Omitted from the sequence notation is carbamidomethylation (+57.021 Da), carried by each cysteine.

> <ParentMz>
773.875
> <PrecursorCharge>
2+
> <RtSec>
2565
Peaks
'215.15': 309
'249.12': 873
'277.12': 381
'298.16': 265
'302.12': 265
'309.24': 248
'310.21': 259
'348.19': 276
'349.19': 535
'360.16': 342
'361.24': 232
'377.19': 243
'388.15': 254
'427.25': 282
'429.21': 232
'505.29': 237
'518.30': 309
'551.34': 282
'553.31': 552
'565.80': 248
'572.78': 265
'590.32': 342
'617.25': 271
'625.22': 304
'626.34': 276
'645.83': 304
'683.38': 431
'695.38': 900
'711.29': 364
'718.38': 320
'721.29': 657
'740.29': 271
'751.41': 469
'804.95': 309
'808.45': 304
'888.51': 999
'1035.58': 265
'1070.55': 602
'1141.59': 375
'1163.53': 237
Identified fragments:
a2 249.12
b2 277.12
y3 348.19
b3-H2O 388.15
y6 695.38
b6-H2O 721.29
y7 808.45
y9 1070.55
y10 1141.59
Peptide call: EFEADFIAYLNSK
Certainty: 50%
Other contenders: EFEADFLAYLNSK 50%
Leucine and isoleucine cannot be told apart here.

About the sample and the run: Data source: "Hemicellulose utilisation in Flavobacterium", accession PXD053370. The sample under study is from Flavobacterium sp. F52. Experimental condition: material: whole cells; medium: minimal A medium with glucose. Digestion was done with trypsin. The measurements were made on Orbitrap Fusion.